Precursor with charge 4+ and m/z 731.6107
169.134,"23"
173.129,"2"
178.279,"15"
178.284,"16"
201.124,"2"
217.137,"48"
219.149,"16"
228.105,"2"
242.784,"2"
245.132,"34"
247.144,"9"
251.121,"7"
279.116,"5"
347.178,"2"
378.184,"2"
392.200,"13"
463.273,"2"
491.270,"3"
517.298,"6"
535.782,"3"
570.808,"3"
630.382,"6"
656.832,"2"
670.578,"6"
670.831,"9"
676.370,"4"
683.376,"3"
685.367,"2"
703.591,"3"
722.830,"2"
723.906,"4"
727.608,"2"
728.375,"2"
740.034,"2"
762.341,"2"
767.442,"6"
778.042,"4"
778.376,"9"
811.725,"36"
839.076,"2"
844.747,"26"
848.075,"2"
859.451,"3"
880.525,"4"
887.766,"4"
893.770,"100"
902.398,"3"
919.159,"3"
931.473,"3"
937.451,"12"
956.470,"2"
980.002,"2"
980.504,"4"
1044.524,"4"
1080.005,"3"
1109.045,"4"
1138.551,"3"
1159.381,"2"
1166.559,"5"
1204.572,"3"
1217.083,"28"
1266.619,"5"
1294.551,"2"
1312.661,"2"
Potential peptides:
1) IMFVTDEEVDRLYGDEMLHLLQEK (almost certain)
Modified residues: none | Molecular formula: C129H203N31O42S2 | Calculated monoisotopic mass: 2922.4143 Da | Precursor mass error: -0.2 ppm | Cleavages seen: 14 of 23 | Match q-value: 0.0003 | Protein's organism: Bacillus subtilis | Measured neutral mass: 2922.414 Da
Peak annotations: 173.129 is internal VT-CO | 201.124 is internal VT | 217.137 is a2 | 219.149 is internal FV-CO | 245.132 is b2 | 247.144 is internal FV | 251.121 is internal MF-CO | 279.116 is internal MF | 378.184 is internal MFV | 392.200 is b3 | 463.273 is a4 | 491.270 is b4 | 517.298 is y4 | 570.808 is y9(2+) | 630.382 is y5 | 656.832 is y11(2+) | 670.578 is y22(4+) | 670.831 is y22(4+) 13C | 767.442 is y6 | 778.042 is y19(3+) | 778.376 is y19(3+) 13C | 811.725 is y20(3+) | 844.747 is y21(3+) | 880.525 is y7 | 893.770 is y22(3+) | 937.451 is y23(3+) | 980.002 is y16(2+) | 980.504 is y16(2+) 13C | 1044.524 is y17(2+) | 1109.045 is y18(2+) | 1166.559 is y19(2+) | 1217.083 is y20(2+) | 1266.619 is y21(2+) | 1312.661 is y11

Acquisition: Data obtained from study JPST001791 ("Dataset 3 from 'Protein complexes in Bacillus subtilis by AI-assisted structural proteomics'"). The sample was sourced from Bacillus subtilis subsp. subtilis str. 168. The sample: strain: 168; material: cells, soluble proteome; treatment: in-cell crosslinking with DSSO; extract: crosslinked peptides enriched by cation exchange and size exclusion chromatography. The enzyme used for digestion was trypsin. Note that the instrument was Orbitrap Fusion Lumos.